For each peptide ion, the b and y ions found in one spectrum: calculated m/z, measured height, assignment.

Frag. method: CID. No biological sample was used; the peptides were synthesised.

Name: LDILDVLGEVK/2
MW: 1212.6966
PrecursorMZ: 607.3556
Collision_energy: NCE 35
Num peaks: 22
229.118 12 b2
246.181 11 y2
273.168 1 y5(2+)
342.202 35 b3
375.224 8 y3
380.216 3 y7(2+)
432.245 43 y4
455.286 23 b4
493.300 18 y9(2+)
545.329 37 y5
550.814 11 y10(2+)
570.313 30 b5
644.398 29 y6
669.382 18 b6
759.425 100 y7
782.466 24 b7
839.487 10 b8
872.509 96 y8
968.530 13 b9
985.593 31 y9
1067.598 17 b10
1100.620 10 y10

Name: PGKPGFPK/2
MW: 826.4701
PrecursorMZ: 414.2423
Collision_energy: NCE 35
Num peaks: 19
147.113 3 y1
155.081 5 b2
219.129 1 b5(2+)
244.166 23 y2
273.158 1 y5(2+)
283.176 30 b3
292.663 1 b6(2+)
337.205 10 y6(2+)
341.190 8 b7(2+)
365.716 7 y7(2+)
380.229 3 b4
391.234 5 y3
437.251 1 b5
448.255 4 y4
545.308 100 y5
584.319 29 b6
673.403 11 y6
681.372 4 b7
730.425 25 y7

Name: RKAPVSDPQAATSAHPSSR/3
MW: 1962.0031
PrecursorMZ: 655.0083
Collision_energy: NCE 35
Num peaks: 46
227.150 3 b4(2+)
262.151 2 y2
276.684 1 b5(2+)
285.203 1 b2
292.151 4 y5(2+)
327.670 3 y6(2+)
349.183 4 y3
356.240 2 b3
371.186 2 y7(2+)
377.714 6 b7(2+)
421.709 7 y8(2+)
426.240 5 b8(2+)
446.236 77 y4
453.293 1 b4
457.228 4 y9(2+)
490.270 13 b9(2+)
492.746 4 y10(2+)
525.788 23 b10(2+)
552.362 10 b5
561.307 27 b11(2+)
583.295 35 y5
605.302 89 y12(2+)
611.831 18 b12(2+)
639.394 8 b6
655.347 1 b13(2+)
690.865 17 b14(2+)
706.332 2 y14(2+)
741.364 30 y7
754.421 100 b7
759.395 52 b15(2+)
804.392 3 y16(2+)
839.911 6 y17(2+)
842.411 42 y8
851.437 2 b17(2+)
851.473 2 b8
903.958 3 y18(2+)
913.449 27 y9
979.532 4 b9
984.486 14 y10
1050.569 6 b10
1112.544 3 y11
1121.606 2 b11
1209.597 3 y12
1222.654 2 b12
1309.686 1 b13
1380.723 4 b14

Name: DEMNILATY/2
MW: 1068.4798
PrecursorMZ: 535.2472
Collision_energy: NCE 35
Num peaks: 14
182.081 100 y1
245.077 1 b2
283.129 12 y2
354.166 8 y3
376.117 1 b3
467.250 1 y4
490.160 5 b4
580.334 1 y5
603.244 1 b5
694.377 1 y6
716.328 1 b6
787.365 8 b7
825.417 1 y7
888.413 66 b8

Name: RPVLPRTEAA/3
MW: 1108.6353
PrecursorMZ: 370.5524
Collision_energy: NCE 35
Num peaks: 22
161.092 2 y2
177.118 1 b3(2+)
233.660 5 b4(2+)
254.161 2 b2
274.145 1 y5(2+)
282.187 1 b5(2+)
290.135 1 y3
322.672 9 y6(2+)
353.230 13 b3
360.237 1 b6(2+)
379.214 1 y7(2+)
391.182 1 y4
410.761 1 b7(2+)
428.748 1 y8(2+)
466.314 6 b4
475.283 11 b8(2+)
477.274 1 y9(2+)
510.801 100 b9(2+)
547.283 1 y5
563.366 1 b5
644.336 8 y6
757.420 1 y7